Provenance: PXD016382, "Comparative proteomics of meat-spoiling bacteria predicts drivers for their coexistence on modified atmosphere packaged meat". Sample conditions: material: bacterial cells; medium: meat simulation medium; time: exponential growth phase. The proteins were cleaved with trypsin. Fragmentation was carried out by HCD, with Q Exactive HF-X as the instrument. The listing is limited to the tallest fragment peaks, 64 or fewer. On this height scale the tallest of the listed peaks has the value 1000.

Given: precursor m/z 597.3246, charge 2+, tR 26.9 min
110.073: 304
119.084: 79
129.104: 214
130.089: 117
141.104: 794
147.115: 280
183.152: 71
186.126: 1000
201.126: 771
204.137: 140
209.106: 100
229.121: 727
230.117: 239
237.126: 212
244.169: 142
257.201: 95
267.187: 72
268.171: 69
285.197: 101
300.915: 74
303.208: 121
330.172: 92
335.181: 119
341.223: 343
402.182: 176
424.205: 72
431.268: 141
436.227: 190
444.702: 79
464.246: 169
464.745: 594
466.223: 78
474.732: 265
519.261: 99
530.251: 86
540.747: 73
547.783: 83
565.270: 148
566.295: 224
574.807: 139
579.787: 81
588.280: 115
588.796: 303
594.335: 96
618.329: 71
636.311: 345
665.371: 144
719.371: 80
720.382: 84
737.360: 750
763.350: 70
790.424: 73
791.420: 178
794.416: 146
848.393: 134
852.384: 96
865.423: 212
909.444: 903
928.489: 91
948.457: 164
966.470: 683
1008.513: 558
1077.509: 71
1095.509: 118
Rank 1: [Carbamidomethyl]-KVDEAYGAGVK (45%); or K[Carbamidomethyl]VDEAYGAGVK (40%)
Same sequence; the site is what is uncertain.
Source protein: Phosphoglycerate kinase (pgk, A0A1D2KJJ8)
Organism: Brochothrix thermosphacta
Precursor neutral mass: 1192.635 Da
Peak assignments under the best match: [(147.115, "y1"), (303.208, "y3"), (431.268, "y5"), (594.335, "y6"), (665.371, "y7"), (794.416, "y8"), (909.444, "y9"), (1008.513, "y10"), (186.126, "b1"), (285.197, "b2"), (948.457, "b9"), (474.732, "b9²⁺"), (129.104, "y1-H2O"), (130.089, "y1-NH3"), (267.187, "b2-H2O"), (268.171, "b2-NH3"), (466.223, "b9-NH3²⁺"), (257.201, "a2")]